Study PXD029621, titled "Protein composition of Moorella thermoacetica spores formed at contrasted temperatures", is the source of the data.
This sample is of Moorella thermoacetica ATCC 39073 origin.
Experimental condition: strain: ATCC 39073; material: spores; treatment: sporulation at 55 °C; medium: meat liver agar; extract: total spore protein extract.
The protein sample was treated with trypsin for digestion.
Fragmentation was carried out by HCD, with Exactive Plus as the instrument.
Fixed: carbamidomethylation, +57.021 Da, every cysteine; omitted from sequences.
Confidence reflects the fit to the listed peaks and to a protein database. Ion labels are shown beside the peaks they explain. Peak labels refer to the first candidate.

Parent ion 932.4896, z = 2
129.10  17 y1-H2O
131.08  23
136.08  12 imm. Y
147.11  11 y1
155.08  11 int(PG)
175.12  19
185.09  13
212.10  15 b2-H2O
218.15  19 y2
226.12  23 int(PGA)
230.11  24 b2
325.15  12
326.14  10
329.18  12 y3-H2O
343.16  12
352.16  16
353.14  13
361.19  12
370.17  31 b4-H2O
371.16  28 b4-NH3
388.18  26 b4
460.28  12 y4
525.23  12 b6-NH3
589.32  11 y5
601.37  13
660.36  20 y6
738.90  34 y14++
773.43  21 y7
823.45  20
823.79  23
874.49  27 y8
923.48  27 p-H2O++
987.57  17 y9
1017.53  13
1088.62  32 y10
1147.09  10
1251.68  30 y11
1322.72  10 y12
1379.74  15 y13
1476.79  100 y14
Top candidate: QTGTPGAYTLTLAEIEAK (0.99)
Precursor mass error: +1.1 ppm; Backbone bonds with an ion: 14 of 17; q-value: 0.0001; Order not fixed by the main ion series: Q1-T2, G3-T4, I15-E16